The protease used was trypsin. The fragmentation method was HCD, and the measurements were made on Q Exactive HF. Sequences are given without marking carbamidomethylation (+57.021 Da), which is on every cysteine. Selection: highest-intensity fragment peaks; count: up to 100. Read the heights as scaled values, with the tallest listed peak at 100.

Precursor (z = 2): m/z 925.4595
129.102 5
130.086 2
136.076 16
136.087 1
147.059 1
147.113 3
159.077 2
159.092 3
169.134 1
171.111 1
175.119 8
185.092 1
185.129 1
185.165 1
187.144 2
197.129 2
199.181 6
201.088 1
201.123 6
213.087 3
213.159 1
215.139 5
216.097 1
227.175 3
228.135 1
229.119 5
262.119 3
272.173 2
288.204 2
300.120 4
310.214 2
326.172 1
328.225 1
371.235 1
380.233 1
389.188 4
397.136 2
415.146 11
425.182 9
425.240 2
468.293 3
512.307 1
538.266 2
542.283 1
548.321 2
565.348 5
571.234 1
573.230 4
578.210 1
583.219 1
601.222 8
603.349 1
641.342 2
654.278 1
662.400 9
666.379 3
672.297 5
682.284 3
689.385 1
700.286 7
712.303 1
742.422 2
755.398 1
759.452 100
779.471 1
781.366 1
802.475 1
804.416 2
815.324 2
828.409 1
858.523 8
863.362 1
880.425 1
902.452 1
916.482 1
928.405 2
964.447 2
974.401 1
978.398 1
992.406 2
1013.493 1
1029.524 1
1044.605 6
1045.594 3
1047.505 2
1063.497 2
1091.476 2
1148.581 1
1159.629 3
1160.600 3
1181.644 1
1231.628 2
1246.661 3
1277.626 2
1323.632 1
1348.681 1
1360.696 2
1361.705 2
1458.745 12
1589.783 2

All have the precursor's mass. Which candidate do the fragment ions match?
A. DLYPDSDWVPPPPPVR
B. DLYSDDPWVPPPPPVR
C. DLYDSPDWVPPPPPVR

Chosen: A (DLYPDSDWVPPPPPVR).

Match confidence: 99%
Peak assignments: 175.119: y1+ | 371.235: y3+ | 468.293: y4+ | 565.348: y5+ | 662.400: y6+ | 759.452: y7+ | 858.523: y8+ | 1044.605: y9+ | 1159.629: y10+ | 1246.661: y11+ | 1361.705: y12+ | 1458.745: y13+ | 229.119: b2+ | 992.406: b8+ | 1091.476: b9+ | 548.321: y5-NH3+ | 742.422: y7-NH3+ | 974.401: b8-H2O+ | 201.123: a2+ | 169.134: internal-VP-CO | 185.092: internal-PD-CO | 197.129: internal-VP | 213.087: internal-PD | 300.120: internal-PDS | 415.146: internal-PDSD | 601.222: internal-PDSDW | 136.076: Y immonium | 159.092: W immonium